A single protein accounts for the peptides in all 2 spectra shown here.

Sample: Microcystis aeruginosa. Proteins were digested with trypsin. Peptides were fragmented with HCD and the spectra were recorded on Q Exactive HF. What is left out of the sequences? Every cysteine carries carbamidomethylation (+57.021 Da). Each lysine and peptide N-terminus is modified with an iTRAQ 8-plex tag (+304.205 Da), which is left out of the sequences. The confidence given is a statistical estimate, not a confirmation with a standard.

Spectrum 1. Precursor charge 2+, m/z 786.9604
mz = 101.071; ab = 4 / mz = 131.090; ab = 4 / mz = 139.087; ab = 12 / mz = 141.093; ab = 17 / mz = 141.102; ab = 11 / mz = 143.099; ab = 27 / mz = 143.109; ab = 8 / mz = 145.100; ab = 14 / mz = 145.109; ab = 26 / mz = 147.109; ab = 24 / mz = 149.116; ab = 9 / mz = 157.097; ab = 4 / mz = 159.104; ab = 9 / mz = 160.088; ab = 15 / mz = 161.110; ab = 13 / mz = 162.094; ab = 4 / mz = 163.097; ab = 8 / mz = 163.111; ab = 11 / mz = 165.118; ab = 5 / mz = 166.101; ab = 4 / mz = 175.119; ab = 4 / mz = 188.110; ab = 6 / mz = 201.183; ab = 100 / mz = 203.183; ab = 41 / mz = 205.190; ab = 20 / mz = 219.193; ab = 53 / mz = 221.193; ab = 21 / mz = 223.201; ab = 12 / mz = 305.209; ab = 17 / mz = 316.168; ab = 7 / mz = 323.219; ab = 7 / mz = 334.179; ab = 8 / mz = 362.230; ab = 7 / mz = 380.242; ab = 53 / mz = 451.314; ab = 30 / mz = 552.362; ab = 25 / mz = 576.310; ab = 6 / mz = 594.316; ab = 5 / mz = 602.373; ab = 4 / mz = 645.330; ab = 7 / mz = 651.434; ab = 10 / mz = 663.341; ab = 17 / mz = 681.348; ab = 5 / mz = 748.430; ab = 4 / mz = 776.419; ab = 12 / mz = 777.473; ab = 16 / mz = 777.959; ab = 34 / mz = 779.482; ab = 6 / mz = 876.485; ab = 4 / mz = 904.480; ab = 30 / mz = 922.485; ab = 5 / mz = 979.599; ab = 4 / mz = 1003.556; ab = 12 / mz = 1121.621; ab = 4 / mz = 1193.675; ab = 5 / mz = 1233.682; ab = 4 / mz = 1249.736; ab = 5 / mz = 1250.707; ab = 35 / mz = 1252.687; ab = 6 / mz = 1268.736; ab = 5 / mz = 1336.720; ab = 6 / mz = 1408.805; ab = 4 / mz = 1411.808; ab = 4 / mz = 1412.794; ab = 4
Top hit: GTMSLQVTK - confident, 99%
Fragment ions: 451.314: y1, 552.362: y2, 651.434: y3, 779.482: y4, 979.599: y6, 362.230: b1, 594.316: b3, 681.348: b4, 922.485: b6, 1193.675: y8-H2O, 576.310: b3-H2O, 663.341: b4-H2O, 776.419: b5-H2O, 904.480: b6-H2O, 1003.556: b7-H2O, 777.959: precursor-H2O++, 101.071: immonium Q, 305.209: cleaved tag

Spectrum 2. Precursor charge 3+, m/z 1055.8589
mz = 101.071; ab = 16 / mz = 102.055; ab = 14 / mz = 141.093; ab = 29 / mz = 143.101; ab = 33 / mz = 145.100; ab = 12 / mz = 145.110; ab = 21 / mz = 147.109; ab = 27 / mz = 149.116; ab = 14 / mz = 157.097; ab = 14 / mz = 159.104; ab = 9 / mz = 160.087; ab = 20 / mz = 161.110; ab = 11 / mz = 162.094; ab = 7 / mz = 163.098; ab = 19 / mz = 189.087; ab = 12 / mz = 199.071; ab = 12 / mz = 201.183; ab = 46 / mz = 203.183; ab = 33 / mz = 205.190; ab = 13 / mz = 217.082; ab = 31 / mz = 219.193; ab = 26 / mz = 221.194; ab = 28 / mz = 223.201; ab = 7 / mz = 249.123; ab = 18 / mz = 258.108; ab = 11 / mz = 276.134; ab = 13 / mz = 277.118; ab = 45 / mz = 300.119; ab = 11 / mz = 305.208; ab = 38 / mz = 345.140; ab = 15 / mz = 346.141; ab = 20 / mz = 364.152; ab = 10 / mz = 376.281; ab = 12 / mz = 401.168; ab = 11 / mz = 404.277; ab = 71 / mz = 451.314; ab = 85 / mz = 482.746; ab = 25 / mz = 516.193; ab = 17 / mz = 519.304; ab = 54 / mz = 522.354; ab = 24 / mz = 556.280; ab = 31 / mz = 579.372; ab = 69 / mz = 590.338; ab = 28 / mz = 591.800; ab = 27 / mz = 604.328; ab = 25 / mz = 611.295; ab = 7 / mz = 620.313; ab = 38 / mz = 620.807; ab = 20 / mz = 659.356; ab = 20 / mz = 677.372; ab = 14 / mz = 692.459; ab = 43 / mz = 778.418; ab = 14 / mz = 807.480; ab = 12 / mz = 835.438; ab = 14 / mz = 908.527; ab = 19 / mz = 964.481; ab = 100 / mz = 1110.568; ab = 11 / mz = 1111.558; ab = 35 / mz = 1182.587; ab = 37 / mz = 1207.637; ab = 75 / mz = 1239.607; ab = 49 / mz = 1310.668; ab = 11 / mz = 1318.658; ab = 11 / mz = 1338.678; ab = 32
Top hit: VDASTGEFAGVFESEQPSDTDLGAK - confident, 99%
Fragment ions: 451.314: y1, 522.354: y2, 579.372: y3, 692.459: y4, 807.480: y5, 908.527: y6, 1207.637: y9, 604.328: y9++, 404.277: b1, 519.304: b2, 590.338: b3, 677.372: b4, 778.418: b5, 835.438: b6, 964.481: b7, 1111.558: b8, 1182.587: b9, 1239.607: b10, 1338.678: b11, 1318.658: y10-NH3, 659.356: b4-H2O, 376.281: a1, 157.097: int GV, 189.087: int ST, 199.071: int ES-H2O, 217.082: int ES, 249.123: int EF-CO, 258.108: int EQ, 276.134: int FAG, 277.118: int EF, 300.119: int PSD, 345.140: int SEQ, 516.193: int PSDTD, 101.071: immonium Q, 102.055: immonium E, 305.208: cleaved tag

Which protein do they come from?
Photosystem II extrinsic protein O (psbO, B0JTE4).

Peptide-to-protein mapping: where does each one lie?
GTMSLQVTK (225-233), VDASTGEFAGVFESEQPSDTDLGAK (234-258).

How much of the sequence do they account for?
34/277 residues (12%).